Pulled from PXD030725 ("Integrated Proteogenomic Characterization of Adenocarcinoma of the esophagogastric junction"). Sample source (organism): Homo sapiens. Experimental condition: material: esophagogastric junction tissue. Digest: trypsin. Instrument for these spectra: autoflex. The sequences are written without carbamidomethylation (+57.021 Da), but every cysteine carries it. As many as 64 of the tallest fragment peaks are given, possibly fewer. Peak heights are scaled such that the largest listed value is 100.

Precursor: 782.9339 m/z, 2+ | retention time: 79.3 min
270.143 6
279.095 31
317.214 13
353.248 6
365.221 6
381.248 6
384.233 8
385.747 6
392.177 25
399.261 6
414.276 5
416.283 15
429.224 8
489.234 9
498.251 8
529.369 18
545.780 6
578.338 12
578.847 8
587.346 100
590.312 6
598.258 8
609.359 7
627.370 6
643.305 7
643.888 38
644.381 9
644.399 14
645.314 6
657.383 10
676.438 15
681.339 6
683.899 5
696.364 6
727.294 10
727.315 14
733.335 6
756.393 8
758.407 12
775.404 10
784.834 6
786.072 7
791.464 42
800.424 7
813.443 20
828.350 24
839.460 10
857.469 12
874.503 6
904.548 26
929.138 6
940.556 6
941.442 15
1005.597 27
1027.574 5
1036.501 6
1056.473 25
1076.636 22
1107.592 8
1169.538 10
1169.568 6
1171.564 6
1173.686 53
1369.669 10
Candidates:
1. YDLPATIDFIVK(+42.01)K 85%
Modified residues: acetylation on K12
Formula: C75H117N15O21
Monoisotopic mass: 1563.8548 Da
Mass error: -1.0 ppm
Bonds covered: 10 of 12
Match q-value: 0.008
From protein: Gastric triacylglycerol lipase (LIPF, P07098)
Location: 148-160
Protein's organism: Homo sapiens
Measured neutral mass: 1563.853 Da
Identified fragments: 587.35 = y10(2+), 1173.69 = y10, 791.46 = y6, 643.89 = y11(2+), 279.10 = b2, 1005.60 = y8, 904.55 = y7, 392.18 = b3, 1076.64 = y9, 529.37 = y4, 676.44 = y5, 416.28 = y3, 317.21 = y2, 578.34 = y10-H2O(2+), 489.23 = b4, 756.39 = b7-H2O, 498.25 = internal PATID, 643.31 = b6-H2O, 270.14 = internal PAT, 399.26 = y3-NH3, 1036.50 = b9